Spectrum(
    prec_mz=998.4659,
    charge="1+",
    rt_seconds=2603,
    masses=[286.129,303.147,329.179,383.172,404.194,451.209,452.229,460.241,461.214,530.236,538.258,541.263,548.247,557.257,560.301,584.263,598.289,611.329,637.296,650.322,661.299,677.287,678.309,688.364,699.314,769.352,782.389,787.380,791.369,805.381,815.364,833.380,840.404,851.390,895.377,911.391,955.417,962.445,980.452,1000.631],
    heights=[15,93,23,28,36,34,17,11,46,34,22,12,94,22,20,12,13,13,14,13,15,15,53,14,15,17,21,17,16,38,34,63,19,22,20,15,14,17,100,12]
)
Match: (-17.03)-QPLESGTHF
Assignment confidence: almost certain, 99%
Runners-up: none close
Modified residues: cyclisation to pyroglutamate on the N-terminus
Theoretical neutral mass: 997.4505 Da
Error: +8.1 ppm
Intensity explained: 59%
Cleavages seen: 6 of 8
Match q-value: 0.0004
Annotated peaks:
980.452	p-18
548.247	y5
303.147	y2
833.380	b8
678.309	b7-18
461.214	y4
805.381	a8
404.194	y3
815.364	b8-18
530.236	y5-18
383.172	internal SGTH
538.258	b5
677.287	y6

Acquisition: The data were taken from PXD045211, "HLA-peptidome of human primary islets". The analysed material came from Homo sapiens. The sample: material: pancreatic islets; clinical group: non-diabetic donor; treatment: none (untreated); extract: HLA class I-bound peptides (W6/32 immunoprecipitation). The peptides went into the measurement without being digested by a protease. The measurements were made on timsTOF SCP.